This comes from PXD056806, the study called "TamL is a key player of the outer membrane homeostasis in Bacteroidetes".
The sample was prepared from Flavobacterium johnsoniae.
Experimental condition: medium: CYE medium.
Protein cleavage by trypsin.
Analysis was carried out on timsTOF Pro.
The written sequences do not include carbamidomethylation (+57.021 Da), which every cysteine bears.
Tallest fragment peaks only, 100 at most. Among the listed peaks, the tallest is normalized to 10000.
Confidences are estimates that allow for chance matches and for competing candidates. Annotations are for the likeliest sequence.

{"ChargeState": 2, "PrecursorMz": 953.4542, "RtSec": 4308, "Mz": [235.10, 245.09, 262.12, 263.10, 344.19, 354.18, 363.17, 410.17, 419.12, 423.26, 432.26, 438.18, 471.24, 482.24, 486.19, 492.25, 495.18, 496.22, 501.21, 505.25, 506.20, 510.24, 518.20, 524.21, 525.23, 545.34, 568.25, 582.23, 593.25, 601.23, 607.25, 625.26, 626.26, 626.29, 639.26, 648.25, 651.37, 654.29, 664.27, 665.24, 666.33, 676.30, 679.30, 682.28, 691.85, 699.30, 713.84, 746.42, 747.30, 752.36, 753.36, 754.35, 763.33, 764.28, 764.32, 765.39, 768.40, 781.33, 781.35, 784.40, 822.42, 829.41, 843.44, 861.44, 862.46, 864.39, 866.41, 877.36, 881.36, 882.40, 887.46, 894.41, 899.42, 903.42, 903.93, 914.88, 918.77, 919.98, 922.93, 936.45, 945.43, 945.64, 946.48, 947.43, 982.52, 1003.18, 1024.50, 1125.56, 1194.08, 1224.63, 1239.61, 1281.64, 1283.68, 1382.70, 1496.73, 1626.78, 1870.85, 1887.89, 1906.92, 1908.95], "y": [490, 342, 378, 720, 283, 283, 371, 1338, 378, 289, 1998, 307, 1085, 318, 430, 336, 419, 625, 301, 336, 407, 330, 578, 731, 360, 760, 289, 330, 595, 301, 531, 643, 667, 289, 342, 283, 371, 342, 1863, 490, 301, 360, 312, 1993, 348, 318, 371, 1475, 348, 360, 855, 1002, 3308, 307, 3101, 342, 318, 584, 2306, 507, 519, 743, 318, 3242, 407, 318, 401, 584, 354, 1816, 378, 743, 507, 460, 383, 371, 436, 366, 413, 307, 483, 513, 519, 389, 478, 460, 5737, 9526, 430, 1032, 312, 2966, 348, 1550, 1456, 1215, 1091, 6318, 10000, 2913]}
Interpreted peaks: 432.26 -> y4, 545.34 -> y5, 746.42 -> y7, 861.44 -> y8, 1024.50 -> y9, 1125.56 -> y10, 1224.63 -> y11, 1281.64 -> y12, 1382.70 -> y13, 691.85 -> y13^2, 1496.73 -> y14, 822.42 -> y15^2, 263.10 -> b2, 410.17 -> b3, 524.21 -> b4, 625.26 -> b5, 682.28 -> b6, 781.35 -> b7, 882.40 -> b8, 843.44 -> y8-H2O, 1626.78 -> y15-NH3, 245.09 -> b2-H2O, 506.20 -> b4-H2O, 607.25 -> b5-H2O, 664.27 -> b6-H2O, 665.24 -> b6-NH3, 763.33 -> b7-H2O, 764.32 -> b7-NH3, 864.39 -> b8-H2O, 235.10 -> a2, 496.22 -> a4, 753.36 -> a7, 262.12 -> internal FN, 363.17 -> internal FNT, 510.24 -> internal FFNT
Match: DFFNTGVTYDNSISVAR, probability 99%
Formula: C84H124N22O29
Precursor mass error: +1.8 ppm
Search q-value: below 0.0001
Taxon: Flavobacterium johnsoniae
Measured neutral mass: 1904.894 Da
Order not fixed by the main ion series: D1-F2, N11-S12, S14-R17